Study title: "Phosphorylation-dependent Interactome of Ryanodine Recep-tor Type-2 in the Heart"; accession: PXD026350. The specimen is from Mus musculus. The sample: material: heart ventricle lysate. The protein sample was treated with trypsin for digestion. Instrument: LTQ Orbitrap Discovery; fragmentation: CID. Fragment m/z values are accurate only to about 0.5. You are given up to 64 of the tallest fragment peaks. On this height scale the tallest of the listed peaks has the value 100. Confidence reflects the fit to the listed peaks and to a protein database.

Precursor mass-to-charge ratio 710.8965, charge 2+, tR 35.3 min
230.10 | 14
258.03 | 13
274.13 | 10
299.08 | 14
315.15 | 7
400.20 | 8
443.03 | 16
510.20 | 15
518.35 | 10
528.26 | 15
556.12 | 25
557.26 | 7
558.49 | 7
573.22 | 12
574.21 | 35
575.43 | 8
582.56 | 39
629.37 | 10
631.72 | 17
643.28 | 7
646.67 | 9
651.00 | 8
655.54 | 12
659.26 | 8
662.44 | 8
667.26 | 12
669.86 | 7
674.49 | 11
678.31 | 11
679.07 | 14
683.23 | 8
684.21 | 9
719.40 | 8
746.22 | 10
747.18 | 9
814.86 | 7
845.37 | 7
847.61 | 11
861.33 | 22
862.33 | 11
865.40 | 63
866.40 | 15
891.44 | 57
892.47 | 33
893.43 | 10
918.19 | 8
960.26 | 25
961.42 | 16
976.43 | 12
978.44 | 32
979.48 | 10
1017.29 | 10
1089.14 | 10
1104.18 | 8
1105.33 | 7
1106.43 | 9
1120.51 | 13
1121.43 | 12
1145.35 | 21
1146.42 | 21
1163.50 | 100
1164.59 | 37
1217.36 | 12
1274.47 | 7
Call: (+57.02)-TVGQLYKEQLGK, probability 85%; anything else, probability 15%
Theoretical neutral mass: 1419.7722 Da
Mass error: +4.4 ppm
Intensity explained: 47%
Bond coverage: 9 of 11
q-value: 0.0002
Source protein: Myosin-11 (Myh11, O08638)
Protein positions: 652-663
Protein's organism: Mus musculus
Neutral mass: 1419.778 Da
Stretches of unproven order: Q9-G11
Interpreted peaks: 230.10 [a2], 258.03 [b2], 299.08 [y3-H2O], 315.15 [b3], 443.03 [b4], 528.26 [a5], 556.12 [b5], 574.21 [y5], 582.56 [y10++], 631.72 [y11++], 719.40 [b6], 865.40 [y7], 866.40 [y7 13C], 976.43 [b8], 978.44 [y8], 979.48 [y8 13C], 1106.43 [y9], 1163.50 [y10], 1164.59 [y10 13C], 1274.47 [b11]